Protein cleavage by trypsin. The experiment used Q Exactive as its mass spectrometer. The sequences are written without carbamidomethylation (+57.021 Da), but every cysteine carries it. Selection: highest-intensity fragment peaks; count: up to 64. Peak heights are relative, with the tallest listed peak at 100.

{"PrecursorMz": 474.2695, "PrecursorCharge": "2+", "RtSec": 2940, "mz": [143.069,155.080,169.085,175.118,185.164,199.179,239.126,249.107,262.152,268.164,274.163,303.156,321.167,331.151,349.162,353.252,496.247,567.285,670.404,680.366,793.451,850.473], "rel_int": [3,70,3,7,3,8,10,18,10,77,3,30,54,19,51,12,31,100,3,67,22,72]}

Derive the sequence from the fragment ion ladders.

Taking the precursor at m/z 474.2695 with its charge of 2+, we get a neutral mass of 946.524 Da.

Take water plus a proton (19.018) as the start and read the y series from the C-terminus:
y1 175.118: +156.100 = R
y2 262.152: +87.034 = S
y4 496.247: +234.095 = possibly A + Y, or F + S, or H + P
y5 567.285: +71.038 = A
y6 680.366: +113.081 = L/I
y7 793.451: +113.085 = L/I
y8 850.473: +57.022 = G
Last y ion to MH+: 97.06 = P

Reading from the N-terminal end, the b series starts at a proton (1.007):
b2 155.080: +154.073 = possibly G + P
b3 268.164: +113.084 = L/I

Combined: PGLLA<gap 234.095>SR. These steps give only the mass of each gap. Read L as L or I.

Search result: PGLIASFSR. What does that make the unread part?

234.095 Da is SF, whose residues add up to 234.100.
The peptide's calculated mass is 946.524 Da.

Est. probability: 99%
Matched peaks: b(2) at 155.08, y(1) at 175.12, y(2) at 262.15, b(3) at 268.16, y(4) at 496.25, y(5) at 567.29, y(6) at 680.37, y(7) at 793.45, y(8) at 850.47